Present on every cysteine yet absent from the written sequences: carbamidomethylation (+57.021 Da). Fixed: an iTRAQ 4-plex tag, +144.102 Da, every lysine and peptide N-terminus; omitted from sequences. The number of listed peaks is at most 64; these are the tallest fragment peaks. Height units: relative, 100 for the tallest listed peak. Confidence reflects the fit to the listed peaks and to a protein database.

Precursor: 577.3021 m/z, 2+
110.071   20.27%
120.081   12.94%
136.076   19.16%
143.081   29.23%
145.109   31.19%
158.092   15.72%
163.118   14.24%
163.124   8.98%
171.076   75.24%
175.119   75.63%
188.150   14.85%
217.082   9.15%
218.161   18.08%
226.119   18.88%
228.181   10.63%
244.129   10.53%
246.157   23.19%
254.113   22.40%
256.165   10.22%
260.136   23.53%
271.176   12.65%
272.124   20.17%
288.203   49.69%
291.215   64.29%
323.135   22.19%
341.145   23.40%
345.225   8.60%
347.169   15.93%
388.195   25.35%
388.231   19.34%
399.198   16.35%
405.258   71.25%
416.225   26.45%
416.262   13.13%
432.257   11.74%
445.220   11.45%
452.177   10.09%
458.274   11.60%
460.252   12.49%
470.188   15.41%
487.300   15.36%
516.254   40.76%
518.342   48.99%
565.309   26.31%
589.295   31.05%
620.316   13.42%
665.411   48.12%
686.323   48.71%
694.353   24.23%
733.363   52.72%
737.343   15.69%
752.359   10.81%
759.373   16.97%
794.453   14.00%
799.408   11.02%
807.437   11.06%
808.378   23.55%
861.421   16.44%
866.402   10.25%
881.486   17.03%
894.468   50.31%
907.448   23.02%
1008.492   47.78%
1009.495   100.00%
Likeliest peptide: DSIEYNIR - 99%
PTMs: only the fixed ones
Monoisotopic mass: 1152.5897 Da
Precursor error: -0.0 ppm
Share of listed intensity explained: 26%
Bond coverage: 7 of 7
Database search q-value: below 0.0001
Protein: Solute carrier family 22 member 14 (Slc22a14, Q497L9)
Protein positions: 553-560
Fragment matches: y1 (175.12); y2 (288.20); y4 (565.31); y5 (694.35); y6 (807.44); y7 (894.47); b1 (260.14); b2 (347.17); b3 (460.25); b4 (589.30); b5 (752.36); b6 (866.40); y1-NH3 (158.09); y2-NH3 (271.18); a3 (432.26); immonium Y (136.08); cleaved tag (145.11)

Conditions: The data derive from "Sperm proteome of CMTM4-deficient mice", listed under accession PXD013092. Source organism: Mus musculus. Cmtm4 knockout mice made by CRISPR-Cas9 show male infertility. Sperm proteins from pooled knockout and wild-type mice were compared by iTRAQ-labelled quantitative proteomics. Conditions of this sample: material: sperm; itraq mix: Cmtm4 knockout and wild type. The sample was digested using trypsin. The mass spectrometer was Q Exactive.